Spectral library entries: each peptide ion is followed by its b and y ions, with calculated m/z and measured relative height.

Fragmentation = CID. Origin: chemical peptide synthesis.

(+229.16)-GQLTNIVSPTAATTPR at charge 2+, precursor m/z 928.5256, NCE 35
856.509  100 [b6]
1000.542  97 [y10]
901.474  94 [y9]
743.425  88 [b5]
955.577  87 [b7]
1042.609  72 [b8]
814.442  65 [y8]
1328.717  61 [y13]
1227.669  48 [y12]
415.250  40 [b2]
528.334  34 [b3]
1113.626  33 [y11]
629.382  28 [b4]
1441.801  27 [y14]
500.775  17 [y10^2]
1382.784  14 [b12]
1311.747  13 [b11]
1584.879  10 [b14]
1240.710  9 [b10]
545.304  8 [y5]
1483.832  8 [b13]
1569.859  8 [y15]
287.192  7 [b1]
616.341  7 [y6]
1681.932  6 [b15]
474.267  5 [y4]
272.172  4 [y2]
373.219  4 [y3]
717.389  3 [y7]

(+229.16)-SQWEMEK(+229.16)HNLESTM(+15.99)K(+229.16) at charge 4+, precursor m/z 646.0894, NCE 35
624.359  100 [y3]
543.613  68 [b9^3]
581.308  44 [b10^3]
689.365  22 [b7^2]
711.391  21 [y4]
935.980  14 [b11^2]
631.340  13 [b3]
840.433  13 [y5]
376.276  12 [y1]
505.599  12 [b8^3]
523.311  10 [y2]
760.383  10 [b4]
534.284  9 [y7^2]
757.895  9 [b8^2]
602.813  7 [y8^2]
607.992  7 [y11^3]
653.333  5 [b12^3]
687.016  5 [b13^3]
736.027  4 [b14^3]
845.964  4 [y10^2]
871.458  4 [b10^2]
891.423  4 [b5]
953.518  4 [y6]
1020.466  4 [b6]
521.297  3 [y9^3]
781.442  3 [y9^2]
814.916  3 [b9^2]
312.683  2 [y3^2]
445.261  2 [b2]
564.311  2 [y10^3]
713.032  2 [y13^3]
979.496  2 [b12^2]
477.262  1 [y6^2]
755.718  1 [y14^3]
911.484  1 [y11^2]
1067.560  1 [y7]

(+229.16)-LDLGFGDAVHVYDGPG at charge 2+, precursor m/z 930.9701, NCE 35
816.417  100 [b13^2]
628.387  77 [b4]
677.372  49 [b11^2]
759.847  31 [y15^2]
844.928  29 [b14^2]
1117.609  28 [b9]
914.437  21 [y9]
758.904  15 [b12^2]
343.254  14 [b1]
515.235  14 [y10^2]
744.331  14 [y7]
947.504  13 [b7]
832.477  9 [b6]
1018.541  9 [b8]
458.281  8 [b2]
775.455  7 [b5]
1254.668  7 [b10]
1353.736  6 [b11]
508.204  5 [y5]
571.365  5 [b3]
702.333  5 [y14^2]
843.400  5 [y8]
345.140  4 [y4]
607.272  4 [y6]
893.454  4 [b15^2]
645.791  3 [y13^2]
1086.485  3 [y11]
1233.553  3 [y12]
1518.686  3 [y15]
1029.464  2 [y10]
1403.659  2 [y14]
617.280  1 [y12^2]
1290.575  1 [y13]
1688.848  1 [b14]

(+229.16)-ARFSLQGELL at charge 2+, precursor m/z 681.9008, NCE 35
559.811  100 [b8^2]
616.353  61 [b9^2]
1118.616  11 [b8]
495.290  7 [b7^2]
932.552  5 [b6]
466.779  4 [b6^2]
804.493  3 [b5]
989.573  2 [b7]
245.186  1 [y2]
457.308  1 [b2]
604.377  1 [b3]
691.409  1 [b4]
1231.700  1 [b9]

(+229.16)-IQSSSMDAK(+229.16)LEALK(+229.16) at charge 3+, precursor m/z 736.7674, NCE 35
615.913  100 [y7^2]
978.476  39 [b7]
824.953  25 [b11^2]
703.889  24 [b9^2]
933.524  20 [y13^2]
560.397  14 [y3]
860.471  14 [b12^2]
869.495  14 [y12^2]
917.013  13 [b13^2]
689.440  12 [y4]
376.276  10 [y1]
760.431  10 [b10^2]
802.524  9 [y5]
825.979  8 [y11^2]
343.254  7 [b1]
489.360  6 [y2]
471.313  5 [b2]
580.394  5 [y6^2]
673.426  4 [y8^2]
782.463  4 [y10^2]
558.345  3 [b3]
645.377  3 [b4]
863.449  2 [b6]
1049.513  2 [b8]
1230.819  1 [y7]

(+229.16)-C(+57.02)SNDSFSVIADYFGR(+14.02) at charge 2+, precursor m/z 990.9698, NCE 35
706.303  100 [b4]
1275.637  83 [y11]
556.288  73 [y4]
1425.652  59 [b11]
1126.504  26 [b8]
1239.588  25 [b9]
742.352  17 [y6]
855.436  17 [y7]
940.403  16 [b6]
1041.536  14 [y9]
793.335  11 [b5]
954.504  11 [y8]
1310.625  11 [b10]
671.315  9 [y5]
1027.435  9 [b7]
1591.739  9 [y14]
591.276  8 [b3]
1390.664  7 [y12]
390.201  6 [b1]
1735.783  6 [b13]
477.233  5 [b2]
1188.605  5 [y10]
1588.715  5 [b12]
1504.707  4 [y13]
1792.805  3 [b14]
393.224  2 [y3]
521.272  2 [y9^2]
796.373  2 [y14^2]
477.756  1 [y8^2]
752.857  1 [y13^2]